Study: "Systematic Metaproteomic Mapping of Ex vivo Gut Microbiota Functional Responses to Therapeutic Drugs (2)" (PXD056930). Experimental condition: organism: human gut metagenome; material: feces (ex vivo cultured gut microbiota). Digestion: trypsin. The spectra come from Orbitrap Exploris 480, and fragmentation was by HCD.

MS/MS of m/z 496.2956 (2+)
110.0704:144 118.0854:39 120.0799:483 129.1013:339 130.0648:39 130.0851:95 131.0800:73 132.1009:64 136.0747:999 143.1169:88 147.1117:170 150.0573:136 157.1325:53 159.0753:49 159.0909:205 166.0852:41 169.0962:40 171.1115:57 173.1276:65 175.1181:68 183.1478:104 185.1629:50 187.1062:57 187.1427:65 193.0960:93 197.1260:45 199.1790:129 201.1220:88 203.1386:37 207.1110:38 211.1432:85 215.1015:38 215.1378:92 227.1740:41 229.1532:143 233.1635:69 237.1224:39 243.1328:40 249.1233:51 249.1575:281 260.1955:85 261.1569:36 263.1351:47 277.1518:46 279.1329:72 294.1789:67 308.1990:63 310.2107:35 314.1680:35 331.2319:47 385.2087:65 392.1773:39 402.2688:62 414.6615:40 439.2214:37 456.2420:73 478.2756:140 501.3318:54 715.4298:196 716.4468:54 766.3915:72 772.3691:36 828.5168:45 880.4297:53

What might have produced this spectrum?
YLDVVAALK
Conf.: almost certain, 99%

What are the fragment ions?
Imm-Y = 136.0747 | y1-H2O = 129.1013 | a2 = 249.1575 | y7 = 715.4298 | y1 = 147.1117 | y1-NH3 = 130.0851 | y2 = 260.1955 | internal DVVA = 385.2087 | y4 = 402.2688 | y5 = 501.3318 | y3 = 331.2319 | b2 = 277.1518 | y8 = 828.5168 | b3 = 392.1773 | internal DVV = 314.1680

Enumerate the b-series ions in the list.
b2 and b3.

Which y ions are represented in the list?
y1, y2, y3, y4, y5, y7 and y8.

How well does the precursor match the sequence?
m/z (calc) = 496.2948; error = +1.7 ppm.